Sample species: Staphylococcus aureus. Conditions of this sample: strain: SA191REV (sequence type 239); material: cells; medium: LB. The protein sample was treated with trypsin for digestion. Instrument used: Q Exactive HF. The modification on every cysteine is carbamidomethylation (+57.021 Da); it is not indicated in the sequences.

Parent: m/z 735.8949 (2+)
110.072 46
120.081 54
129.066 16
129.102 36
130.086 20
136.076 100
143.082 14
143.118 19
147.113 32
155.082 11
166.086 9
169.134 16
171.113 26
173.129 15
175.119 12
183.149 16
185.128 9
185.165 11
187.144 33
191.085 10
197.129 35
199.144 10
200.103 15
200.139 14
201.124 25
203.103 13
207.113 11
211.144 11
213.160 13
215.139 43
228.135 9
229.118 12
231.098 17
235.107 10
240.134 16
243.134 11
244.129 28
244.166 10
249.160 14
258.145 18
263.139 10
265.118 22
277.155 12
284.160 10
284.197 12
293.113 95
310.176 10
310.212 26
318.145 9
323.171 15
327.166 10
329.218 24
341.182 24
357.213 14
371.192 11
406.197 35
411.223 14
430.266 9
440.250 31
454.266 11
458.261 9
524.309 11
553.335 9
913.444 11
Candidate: GAAYTLQEILTYK [moderate, 75%]
Precursor neutral mass: 1469.775 Da
Peak assignments:
136.076 imm(Y)
129.102 y1-H2O
147.113 y1
130.086 y1-NH3
129.066 b2
200.103 b3
411.223 y3
524.309 y4
310.176 y2